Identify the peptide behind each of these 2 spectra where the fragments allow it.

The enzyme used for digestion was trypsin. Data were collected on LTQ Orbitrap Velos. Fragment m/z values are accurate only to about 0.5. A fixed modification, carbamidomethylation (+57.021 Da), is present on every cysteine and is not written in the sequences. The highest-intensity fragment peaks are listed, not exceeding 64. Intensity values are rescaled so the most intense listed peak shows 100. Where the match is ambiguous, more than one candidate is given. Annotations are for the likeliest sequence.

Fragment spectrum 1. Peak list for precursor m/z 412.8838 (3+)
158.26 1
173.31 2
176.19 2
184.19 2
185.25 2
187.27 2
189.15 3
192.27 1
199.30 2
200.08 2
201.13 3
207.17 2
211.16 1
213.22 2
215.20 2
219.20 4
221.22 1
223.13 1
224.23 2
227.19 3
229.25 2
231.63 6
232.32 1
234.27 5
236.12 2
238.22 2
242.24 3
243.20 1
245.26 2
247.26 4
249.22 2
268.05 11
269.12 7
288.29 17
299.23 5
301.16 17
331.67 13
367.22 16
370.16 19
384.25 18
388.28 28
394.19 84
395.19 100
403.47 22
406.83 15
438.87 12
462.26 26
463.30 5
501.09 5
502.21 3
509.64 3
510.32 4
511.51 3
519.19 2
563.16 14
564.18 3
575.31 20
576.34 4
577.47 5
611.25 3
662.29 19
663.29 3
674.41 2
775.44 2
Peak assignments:
288.29: b5^2 or y4^2
331.67: y5^2 or b6^2
388.28: y6^2
394.19: y3-18
395.19: y3-17
406.83: precursor-18^3
438.87: y7^2
462.26: b4
463.30: b4 iso1
575.31: y4 or b5
662.29: b6 or y5
775.44: y6
Peptide: WSSTLSYHKK, 50% / another sequence or form, 50%
Observed mass: 1235.630 Da

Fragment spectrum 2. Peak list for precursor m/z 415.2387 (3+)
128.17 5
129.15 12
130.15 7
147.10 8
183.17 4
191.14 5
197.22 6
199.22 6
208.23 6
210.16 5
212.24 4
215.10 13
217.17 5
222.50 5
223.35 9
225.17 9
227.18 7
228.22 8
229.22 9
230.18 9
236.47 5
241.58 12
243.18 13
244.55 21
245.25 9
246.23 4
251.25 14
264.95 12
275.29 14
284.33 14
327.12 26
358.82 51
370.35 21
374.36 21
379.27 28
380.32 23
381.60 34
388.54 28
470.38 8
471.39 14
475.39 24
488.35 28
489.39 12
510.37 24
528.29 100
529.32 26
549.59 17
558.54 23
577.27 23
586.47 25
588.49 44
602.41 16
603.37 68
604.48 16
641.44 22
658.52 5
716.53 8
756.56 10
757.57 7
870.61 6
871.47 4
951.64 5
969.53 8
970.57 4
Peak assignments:
129.15: y1-18
147.10: y1
251.25: b2
275.29: y2
358.82: y6^2
370.35: b6-18^2
374.36: y3
379.27: b6^2
470.38: y4-17
488.35: y8-18^2
528.29: b4
529.32: b4 iso1
549.59: b9^2
588.49: y5
716.53: y6
870.61: b7
871.47: b7 iso1
951.64: b8-18
969.53: b8
970.57: b8 iso1
Peptide: SYNYKTIVKK, 90%
Chemical formula: C58H94N14O16
Calculated monoisotopic mass: 1242.6972 Da
Observed mass: 1242.694 Da